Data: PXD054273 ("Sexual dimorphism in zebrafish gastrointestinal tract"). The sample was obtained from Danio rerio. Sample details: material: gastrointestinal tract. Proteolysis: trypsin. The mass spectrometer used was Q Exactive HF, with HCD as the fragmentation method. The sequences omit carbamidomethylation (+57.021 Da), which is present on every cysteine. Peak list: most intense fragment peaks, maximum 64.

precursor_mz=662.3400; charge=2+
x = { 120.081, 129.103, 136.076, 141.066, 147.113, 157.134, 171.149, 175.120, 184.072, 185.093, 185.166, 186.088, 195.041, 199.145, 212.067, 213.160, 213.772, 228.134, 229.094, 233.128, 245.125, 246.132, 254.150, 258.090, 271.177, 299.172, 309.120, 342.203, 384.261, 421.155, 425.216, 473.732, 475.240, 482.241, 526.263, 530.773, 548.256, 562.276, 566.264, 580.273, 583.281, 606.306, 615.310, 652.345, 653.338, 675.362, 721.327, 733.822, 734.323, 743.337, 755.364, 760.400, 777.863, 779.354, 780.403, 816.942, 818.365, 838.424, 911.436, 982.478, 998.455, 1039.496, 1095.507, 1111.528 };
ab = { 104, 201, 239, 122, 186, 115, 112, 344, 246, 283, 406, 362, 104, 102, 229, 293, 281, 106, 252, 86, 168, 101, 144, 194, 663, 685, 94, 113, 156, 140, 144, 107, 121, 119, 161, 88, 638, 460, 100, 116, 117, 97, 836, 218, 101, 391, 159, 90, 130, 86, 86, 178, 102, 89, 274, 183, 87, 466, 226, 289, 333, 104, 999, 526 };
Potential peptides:
#1 IVEAMQSYINR (0.99)
Formula: C57H94N16O18S; Error: +0.1 ppm; Backbone bonds with an ion: 6 of 10; Protein's organism: Danio rerio; Residues the ladder does not order: I1-V2, S7-N10
Matched peaks: Y immonium = 136.076; y1+ = 175.120; a2+ = 185.166; b2+ = 213.160; b3+ = 342.203; b5-H2O+ = 526.263; y5+ = 652.345; precursor-H2O++ = 653.338; y6+ = 780.403; y7+ = 911.436; y8+ = 982.478; y9+ = 1111.528